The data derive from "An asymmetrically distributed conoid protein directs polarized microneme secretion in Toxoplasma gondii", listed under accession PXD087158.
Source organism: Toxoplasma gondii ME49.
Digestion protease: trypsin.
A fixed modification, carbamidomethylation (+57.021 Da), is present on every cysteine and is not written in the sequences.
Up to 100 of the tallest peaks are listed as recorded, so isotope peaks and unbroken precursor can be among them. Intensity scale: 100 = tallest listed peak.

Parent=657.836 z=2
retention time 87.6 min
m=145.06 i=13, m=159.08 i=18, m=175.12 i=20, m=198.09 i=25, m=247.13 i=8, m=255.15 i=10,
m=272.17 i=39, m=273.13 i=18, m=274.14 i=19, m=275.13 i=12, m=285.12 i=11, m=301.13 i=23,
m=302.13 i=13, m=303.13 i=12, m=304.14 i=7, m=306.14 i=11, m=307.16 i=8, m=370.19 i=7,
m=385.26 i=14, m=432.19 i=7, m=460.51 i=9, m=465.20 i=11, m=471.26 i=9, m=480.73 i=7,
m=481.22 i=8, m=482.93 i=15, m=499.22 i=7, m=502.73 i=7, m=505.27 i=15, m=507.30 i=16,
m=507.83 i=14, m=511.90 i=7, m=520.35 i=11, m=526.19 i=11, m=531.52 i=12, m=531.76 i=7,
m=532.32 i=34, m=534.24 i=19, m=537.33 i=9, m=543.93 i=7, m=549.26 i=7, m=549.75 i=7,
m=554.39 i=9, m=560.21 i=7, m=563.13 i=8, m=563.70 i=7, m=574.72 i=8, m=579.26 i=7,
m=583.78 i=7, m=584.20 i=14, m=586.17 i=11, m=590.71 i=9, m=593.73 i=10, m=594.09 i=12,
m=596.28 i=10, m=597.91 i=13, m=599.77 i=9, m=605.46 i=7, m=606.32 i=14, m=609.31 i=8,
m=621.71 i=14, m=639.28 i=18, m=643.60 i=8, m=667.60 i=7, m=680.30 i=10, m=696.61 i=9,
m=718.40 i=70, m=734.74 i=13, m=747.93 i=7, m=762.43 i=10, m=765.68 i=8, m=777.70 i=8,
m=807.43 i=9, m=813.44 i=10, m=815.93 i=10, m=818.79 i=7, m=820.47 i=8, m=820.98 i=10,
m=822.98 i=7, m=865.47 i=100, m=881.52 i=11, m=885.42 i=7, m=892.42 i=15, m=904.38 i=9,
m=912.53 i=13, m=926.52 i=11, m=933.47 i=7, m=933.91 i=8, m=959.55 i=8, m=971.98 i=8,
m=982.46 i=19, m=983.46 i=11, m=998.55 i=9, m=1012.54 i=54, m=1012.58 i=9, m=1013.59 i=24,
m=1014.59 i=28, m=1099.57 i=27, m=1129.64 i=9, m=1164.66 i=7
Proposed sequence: GSASFFWFLPR 0.99
Mods: none
Formula: C66H87N15O14
Monoisotopic mass: 1313.6557 Da
Matched intensity: 35%
Bond coverage: 9 of 10
From protein: Bacterial alpha-2-macroglobulin MG10 domain-containing protein (TGME49_215910, A0A125YHY7)
Residues: 2885-2895
Order not shown by the fragments: G1-S2
Peaks accounted for: b2 (145.06); y1 (175.12); b3-H2O (198.09); y2-NH3 (255.15); y2 (272.17); a4 (275.13); b4-H2O (285.12); b4 (303.13); internal ASF (306.14); y3 (385.26); b5-H2O (432.19); internal FFW (481.22); y4 (532.32); b6-H2O (579.26); y5 (718.40); y6 (865.47); y7 (1012.54); y8 (1099.57)